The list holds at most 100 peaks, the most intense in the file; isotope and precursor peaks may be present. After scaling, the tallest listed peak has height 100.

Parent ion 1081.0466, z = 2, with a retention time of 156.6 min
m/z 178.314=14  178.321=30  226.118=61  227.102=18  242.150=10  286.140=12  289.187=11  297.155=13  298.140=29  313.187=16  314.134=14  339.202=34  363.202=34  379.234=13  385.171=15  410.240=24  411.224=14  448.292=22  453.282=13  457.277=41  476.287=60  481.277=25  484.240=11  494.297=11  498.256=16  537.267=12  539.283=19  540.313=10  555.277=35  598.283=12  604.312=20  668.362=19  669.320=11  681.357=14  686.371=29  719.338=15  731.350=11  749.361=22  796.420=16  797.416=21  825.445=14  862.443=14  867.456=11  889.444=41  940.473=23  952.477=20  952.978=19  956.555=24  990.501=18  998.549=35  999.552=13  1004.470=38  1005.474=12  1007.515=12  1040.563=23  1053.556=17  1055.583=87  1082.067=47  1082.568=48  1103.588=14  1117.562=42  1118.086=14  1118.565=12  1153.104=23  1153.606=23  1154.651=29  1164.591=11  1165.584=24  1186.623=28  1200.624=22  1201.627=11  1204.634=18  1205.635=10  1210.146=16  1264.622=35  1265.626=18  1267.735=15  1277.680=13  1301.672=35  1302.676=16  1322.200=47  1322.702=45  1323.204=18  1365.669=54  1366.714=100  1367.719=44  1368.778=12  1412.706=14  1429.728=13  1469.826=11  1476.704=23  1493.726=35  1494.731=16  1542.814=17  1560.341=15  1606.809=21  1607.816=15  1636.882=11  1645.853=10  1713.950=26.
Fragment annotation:
1365.669	y13
1117.562	y11
889.444	y9
457.277	y5
1004.470	y10
1301.672	y13-CH4SO
1264.622	y12
1493.726	y14
555.277	b6
298.140	internal PEA
1476.704	y14-NH3
940.473	y10-CH4SO
1200.624	y12-CH4SO
1606.809	y15
952.477	y18^2
604.312	y6
539.283	internal PEALQ
952.978	y18^2 13C
668.362	b7
1265.626	y12 13C
1053.556	y11-CH4SO
1542.814	y15-CH4SO
1302.676	y13-CH4SO 13C
1494.731	y14 13C
313.187	internal ALQ
796.420	b8
719.338	y7
1607.816	y15 13C
385.171	internal SPEA
411.224	internal PEAL
825.445	y9-CH4SO
314.134	internal SPE
1429.728	y14-CH4SO
1118.565	y11 13C
537.267	b6-H2O
1005.474	y10 13C
1201.627	y12-CH4SO 13C
484.240	b5
289.187	y3
540.313	y6-CH4SO
Peptide call: GISPEALQTFIDGLDM[Oxidation]PAAAK [99%]
Formula: C95H153N23O32S
Calculated monoisotopic mass: 2160.0773 Da
Precursor error: +0.6 ppm
Explained intensity: 37%
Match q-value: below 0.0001
Observed mass: 2160.079 Da
Likely also present: VADYPFTTLVPNLGVVSVDR (2+, m/z 1081.58): b3 286.140, y10 1055.583, y11 1154.651, y12 1267.735, y13 1368.778, y14 1469.826, y16 1713.950

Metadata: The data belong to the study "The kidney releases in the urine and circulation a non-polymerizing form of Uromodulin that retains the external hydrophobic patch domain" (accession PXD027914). Conditions of this sample: organism: Homo sapiens; method: Orbitrap Fusion Lumos, trypsin digest, EThcD. The proteins underwent trypsin digestion. How were the ions fragmented? By HCD.